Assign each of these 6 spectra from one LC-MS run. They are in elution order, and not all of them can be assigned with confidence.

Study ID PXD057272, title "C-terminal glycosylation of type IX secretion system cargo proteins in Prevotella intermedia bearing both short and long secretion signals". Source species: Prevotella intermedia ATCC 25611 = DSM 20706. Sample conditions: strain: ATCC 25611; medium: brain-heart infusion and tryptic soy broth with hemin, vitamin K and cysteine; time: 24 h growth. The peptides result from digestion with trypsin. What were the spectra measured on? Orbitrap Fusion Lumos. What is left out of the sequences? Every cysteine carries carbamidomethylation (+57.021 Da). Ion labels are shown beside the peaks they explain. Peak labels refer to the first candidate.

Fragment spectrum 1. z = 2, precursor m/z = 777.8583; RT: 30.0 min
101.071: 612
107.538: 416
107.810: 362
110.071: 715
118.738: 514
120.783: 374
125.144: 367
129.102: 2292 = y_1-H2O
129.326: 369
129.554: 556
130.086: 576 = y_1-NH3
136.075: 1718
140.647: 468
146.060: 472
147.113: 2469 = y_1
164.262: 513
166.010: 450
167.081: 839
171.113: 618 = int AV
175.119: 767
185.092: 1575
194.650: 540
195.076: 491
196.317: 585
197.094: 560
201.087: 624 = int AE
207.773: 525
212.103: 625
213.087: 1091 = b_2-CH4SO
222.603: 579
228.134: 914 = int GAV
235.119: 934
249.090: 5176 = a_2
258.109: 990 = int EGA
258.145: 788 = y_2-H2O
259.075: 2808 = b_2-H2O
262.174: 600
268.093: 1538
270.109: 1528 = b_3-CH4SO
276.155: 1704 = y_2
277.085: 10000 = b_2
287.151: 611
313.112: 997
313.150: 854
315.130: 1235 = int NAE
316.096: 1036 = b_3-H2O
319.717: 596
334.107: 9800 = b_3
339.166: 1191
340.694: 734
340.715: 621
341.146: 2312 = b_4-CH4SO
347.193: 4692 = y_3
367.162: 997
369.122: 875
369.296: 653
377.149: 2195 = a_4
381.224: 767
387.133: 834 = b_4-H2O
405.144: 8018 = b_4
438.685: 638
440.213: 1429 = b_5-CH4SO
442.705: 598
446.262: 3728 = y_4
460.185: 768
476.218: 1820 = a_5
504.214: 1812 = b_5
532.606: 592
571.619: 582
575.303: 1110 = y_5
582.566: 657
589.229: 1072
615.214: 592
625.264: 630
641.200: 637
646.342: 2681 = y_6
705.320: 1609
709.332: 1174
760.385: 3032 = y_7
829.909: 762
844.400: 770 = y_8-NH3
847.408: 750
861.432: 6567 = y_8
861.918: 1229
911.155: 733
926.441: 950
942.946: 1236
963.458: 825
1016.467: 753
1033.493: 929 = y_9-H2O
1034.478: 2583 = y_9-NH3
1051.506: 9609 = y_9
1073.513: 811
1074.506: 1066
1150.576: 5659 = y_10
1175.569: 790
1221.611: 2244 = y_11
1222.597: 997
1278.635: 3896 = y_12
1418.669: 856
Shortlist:
#1 M(ox)EGAVW(kyn)TNAEVAEK (probable)

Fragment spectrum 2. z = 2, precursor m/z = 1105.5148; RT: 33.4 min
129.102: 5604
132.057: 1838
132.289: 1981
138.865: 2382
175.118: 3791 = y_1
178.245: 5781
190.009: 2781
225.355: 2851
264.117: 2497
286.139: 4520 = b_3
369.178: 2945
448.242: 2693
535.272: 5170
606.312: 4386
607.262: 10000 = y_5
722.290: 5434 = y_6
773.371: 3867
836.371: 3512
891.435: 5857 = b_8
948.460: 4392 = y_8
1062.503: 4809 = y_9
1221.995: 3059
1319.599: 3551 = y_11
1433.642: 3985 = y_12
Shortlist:
#1 GLDAEYKNEQNLIDGCQSR (probable)

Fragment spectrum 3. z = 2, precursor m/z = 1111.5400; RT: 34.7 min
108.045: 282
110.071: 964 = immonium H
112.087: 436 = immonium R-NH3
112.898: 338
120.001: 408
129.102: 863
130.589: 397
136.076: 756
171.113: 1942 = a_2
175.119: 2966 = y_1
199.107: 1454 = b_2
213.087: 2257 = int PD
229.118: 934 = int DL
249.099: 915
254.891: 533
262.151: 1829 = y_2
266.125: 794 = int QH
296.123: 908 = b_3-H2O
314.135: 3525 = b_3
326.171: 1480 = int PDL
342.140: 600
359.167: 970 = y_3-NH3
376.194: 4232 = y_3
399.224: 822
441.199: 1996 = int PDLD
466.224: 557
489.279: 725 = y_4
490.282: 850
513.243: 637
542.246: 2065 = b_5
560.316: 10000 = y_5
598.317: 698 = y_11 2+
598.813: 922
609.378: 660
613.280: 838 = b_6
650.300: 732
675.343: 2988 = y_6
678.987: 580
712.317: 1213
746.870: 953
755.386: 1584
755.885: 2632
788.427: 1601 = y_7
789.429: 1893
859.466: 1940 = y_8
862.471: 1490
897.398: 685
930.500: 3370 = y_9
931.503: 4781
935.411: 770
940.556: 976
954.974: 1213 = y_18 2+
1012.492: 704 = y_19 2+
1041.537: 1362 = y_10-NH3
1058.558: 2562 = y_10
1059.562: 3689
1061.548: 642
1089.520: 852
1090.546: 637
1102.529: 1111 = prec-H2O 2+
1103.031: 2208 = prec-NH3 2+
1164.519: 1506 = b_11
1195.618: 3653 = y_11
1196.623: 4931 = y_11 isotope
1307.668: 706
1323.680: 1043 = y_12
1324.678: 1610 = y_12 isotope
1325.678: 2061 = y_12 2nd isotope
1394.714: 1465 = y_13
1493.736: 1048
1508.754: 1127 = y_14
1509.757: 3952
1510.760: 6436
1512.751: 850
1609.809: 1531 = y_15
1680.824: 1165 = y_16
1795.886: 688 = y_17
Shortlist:
#1 TPDLDATNAQHQAALDALNSR (favoured)

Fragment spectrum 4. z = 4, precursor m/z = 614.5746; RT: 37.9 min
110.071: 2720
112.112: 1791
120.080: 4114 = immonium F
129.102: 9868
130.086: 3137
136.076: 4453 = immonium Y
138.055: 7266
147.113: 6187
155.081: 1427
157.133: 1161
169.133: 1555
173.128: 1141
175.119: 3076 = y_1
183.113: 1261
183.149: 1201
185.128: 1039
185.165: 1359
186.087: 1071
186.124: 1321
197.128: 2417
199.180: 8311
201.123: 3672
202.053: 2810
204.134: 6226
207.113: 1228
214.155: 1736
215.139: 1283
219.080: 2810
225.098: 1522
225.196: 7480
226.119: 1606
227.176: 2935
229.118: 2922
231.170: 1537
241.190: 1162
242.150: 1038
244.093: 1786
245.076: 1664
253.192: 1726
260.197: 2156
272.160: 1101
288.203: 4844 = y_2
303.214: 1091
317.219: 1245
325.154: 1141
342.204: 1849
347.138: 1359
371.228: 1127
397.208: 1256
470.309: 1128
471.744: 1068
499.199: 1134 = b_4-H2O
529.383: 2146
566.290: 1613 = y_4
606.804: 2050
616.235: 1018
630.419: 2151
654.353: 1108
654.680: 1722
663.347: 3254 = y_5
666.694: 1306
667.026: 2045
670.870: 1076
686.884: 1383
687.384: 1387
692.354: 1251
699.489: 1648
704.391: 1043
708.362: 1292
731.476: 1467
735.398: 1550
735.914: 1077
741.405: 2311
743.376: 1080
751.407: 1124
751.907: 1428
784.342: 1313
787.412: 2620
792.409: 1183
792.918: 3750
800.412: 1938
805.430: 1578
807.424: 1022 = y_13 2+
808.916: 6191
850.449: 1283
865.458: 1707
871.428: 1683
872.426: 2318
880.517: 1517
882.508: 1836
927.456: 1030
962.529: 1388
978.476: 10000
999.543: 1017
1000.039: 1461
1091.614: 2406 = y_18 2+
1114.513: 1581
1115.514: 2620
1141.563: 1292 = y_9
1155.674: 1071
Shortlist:
#1 (ac)-ACKDIVLTDKKPFYAPYDIR (outside chance)

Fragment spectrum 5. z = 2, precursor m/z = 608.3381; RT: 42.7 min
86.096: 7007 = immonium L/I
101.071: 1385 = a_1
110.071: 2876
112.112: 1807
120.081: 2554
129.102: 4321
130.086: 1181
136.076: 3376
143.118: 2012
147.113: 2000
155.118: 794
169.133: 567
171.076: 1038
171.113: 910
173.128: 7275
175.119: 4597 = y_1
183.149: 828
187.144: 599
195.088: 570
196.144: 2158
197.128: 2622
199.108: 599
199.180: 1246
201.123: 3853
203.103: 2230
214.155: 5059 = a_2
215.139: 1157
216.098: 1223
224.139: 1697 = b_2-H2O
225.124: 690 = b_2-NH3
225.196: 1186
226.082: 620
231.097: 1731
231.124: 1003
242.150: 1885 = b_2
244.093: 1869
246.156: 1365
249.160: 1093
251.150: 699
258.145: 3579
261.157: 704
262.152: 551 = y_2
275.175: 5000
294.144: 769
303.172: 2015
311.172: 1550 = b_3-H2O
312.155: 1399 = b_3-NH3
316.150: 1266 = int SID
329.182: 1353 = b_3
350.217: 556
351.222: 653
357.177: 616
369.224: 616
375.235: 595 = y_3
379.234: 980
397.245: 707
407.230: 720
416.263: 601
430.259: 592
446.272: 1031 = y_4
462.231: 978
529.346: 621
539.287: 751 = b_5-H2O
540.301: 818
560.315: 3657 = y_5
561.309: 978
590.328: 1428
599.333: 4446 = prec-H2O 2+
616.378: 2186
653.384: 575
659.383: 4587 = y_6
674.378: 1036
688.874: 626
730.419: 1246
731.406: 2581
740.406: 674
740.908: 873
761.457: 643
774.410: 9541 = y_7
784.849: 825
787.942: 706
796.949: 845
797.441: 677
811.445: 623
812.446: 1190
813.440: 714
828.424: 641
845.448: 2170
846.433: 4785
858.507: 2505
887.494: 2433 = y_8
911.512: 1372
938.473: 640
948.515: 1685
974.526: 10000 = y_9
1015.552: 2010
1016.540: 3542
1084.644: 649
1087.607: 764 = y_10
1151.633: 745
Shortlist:
#1 QLSIDVNALSR (probable)

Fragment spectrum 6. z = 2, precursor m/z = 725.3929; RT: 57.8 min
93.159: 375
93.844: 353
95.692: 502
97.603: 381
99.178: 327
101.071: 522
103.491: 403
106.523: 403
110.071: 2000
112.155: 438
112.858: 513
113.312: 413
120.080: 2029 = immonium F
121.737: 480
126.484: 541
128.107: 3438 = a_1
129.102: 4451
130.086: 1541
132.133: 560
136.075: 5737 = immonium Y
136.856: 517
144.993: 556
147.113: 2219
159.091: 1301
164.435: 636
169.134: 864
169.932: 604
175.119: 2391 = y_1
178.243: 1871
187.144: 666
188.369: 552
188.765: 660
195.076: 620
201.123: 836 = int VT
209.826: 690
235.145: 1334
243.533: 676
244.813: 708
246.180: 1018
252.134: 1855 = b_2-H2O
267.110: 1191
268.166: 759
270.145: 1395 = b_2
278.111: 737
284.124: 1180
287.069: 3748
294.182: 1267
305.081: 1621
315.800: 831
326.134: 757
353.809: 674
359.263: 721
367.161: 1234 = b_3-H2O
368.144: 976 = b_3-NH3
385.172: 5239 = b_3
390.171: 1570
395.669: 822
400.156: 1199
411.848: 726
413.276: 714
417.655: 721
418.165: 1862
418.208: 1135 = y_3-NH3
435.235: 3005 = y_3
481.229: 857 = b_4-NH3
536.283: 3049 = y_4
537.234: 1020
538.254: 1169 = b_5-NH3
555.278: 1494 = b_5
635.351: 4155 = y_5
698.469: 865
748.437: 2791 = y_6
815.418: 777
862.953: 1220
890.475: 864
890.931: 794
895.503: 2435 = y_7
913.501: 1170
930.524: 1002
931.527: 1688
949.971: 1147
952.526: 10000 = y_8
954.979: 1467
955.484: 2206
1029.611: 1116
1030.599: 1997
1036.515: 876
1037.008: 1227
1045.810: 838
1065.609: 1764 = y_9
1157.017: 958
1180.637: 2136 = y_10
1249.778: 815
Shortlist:
#1 (ac)-INDLGFIVTPYR (favoured)